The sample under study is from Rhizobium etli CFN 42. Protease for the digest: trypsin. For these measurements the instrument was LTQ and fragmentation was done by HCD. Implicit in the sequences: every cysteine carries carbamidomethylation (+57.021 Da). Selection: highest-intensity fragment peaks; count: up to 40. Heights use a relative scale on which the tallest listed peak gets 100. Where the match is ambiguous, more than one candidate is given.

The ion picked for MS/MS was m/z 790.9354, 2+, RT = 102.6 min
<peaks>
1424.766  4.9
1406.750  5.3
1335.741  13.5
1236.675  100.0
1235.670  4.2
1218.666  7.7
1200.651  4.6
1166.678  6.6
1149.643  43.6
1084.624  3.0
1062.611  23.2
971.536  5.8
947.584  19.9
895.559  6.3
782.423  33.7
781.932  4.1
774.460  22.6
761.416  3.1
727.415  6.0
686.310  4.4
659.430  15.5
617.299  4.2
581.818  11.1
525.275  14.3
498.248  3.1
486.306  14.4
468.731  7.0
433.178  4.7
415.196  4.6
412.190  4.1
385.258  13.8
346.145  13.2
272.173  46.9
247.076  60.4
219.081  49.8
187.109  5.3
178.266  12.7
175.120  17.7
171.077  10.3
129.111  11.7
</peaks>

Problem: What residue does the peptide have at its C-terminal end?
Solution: Arginine (R).

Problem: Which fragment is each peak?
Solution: 175.120 is y1 +R, 895.559 is y7, 1166.678 is y10 +AAE, 1424.766 is y12 +EE, 415.196 is b3 +REE, 686.310 is b6 +AAE, 412.190 is b7²⁺ +H, 468.731 is b8²⁺ +L, 525.275 is b9²⁺ +L, 581.818 is b10²⁺ +L, 1406.750 is b12 +IM, 1149.643 is y10-NH3, 781.932 is prec-H2O²⁺, 782.423 is prec-NH3²⁺

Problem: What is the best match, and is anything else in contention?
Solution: REEAAEHLLLIMR
Confidence: 99%

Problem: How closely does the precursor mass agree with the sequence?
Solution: theoretical_mz=790.9325; error=+3.7 ppm.

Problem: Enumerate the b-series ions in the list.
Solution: b3, b6, b7, b8, b9, b10 and b12.

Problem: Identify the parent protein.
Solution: Thioredoxin (trxA2, Q2K362), residues 271 to 283.